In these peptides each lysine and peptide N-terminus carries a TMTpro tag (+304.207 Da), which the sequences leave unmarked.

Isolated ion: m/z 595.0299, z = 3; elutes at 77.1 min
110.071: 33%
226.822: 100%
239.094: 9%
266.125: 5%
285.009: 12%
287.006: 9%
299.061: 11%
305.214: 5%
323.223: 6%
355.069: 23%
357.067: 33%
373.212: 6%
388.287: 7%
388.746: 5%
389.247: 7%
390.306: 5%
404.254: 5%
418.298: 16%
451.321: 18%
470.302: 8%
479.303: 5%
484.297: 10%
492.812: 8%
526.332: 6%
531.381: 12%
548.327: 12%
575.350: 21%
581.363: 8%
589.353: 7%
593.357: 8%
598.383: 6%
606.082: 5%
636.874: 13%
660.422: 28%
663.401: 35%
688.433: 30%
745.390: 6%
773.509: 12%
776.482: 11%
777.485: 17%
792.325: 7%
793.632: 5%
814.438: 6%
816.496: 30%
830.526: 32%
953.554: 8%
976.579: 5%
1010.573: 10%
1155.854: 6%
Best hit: LLELGHQITVVTR - 99%
Modifications: only the fixed ones | Monoisotopic mass: 1782.0688 Da | Precursor mass error: -0.5 ppm | Backbone bonds with an ion: 8 of 12 | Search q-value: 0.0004
Matched peaks: 110.07: Imm-H; 305.21: tag ion; 390.31: a1; 418.30: b1; 484.30: b6²⁺; 531.38: b2; 548.33: b7²⁺; 575.35: y5; 589.35: precursor-NH3³⁺; 660.42: b3; 688.43: y6; 773.51: b4; 816.50: y7; 830.53: b5; 953.55: y8; 1010.57: y9

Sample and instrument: The protease here was trypsin. Data acquired on Orbitrap Fusion Lumos.